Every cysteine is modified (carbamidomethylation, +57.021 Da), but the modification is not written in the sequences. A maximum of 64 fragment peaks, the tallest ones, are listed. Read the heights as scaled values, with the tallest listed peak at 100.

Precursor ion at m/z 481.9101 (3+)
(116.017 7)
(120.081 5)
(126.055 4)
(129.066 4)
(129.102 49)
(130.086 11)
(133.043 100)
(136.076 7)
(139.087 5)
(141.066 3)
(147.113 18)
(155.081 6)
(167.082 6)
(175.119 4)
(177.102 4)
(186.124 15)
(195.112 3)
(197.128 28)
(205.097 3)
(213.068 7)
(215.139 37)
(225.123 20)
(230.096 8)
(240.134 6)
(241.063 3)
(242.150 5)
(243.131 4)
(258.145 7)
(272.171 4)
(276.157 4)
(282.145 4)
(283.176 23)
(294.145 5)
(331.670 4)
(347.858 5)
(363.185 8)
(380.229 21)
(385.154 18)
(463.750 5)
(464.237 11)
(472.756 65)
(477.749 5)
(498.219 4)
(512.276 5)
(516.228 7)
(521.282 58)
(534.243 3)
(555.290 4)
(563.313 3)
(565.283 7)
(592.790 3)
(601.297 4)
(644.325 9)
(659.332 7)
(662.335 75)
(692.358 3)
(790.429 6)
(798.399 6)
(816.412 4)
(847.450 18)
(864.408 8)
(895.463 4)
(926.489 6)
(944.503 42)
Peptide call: ELCPPGKPTTSEK
How sure: 0.99
Mods: only the fixed ones; Mass error: +0.7 ppm; Explained intensity: 80%; Residues the ladder does not order: E1-L2
Fragment annotation: y1-H2O = 129.102, y1-NH3 = 130.086, imm C(cam) = 133.043, y1 = 147.113, PG internal = 155.081, GK internal = 186.124, PP internal = 195.112, a2 = 215.139, b2-H2O = 225.123, b2 = 243.131, y2-H2O = 258.145, y2 = 276.157, PGK internal = 283.176, y6^2 = 331.670, y10^3 = 347.858, y3 = 363.185, PPGK internal = 380.229, b3-H2O = 385.154, y9-H2O^2 = 463.750, y4 = 464.237, y9^2 = 472.756, y10-H2O^2 = 512.276, PTTSE internal = 516.228, y10^2 = 521.282, y5 = 565.283, y11-NH3^2 = 592.790, y11^2 = 601.297, y6-H2O = 644.325, y6 = 662.335, y7 = 790.429, y8 = 847.450, y9-H2O = 926.489, y9 = 944.503

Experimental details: Recorded for this sample: run type: standard. Fragmentation type: HCD. The sample consists of synthetic peptides.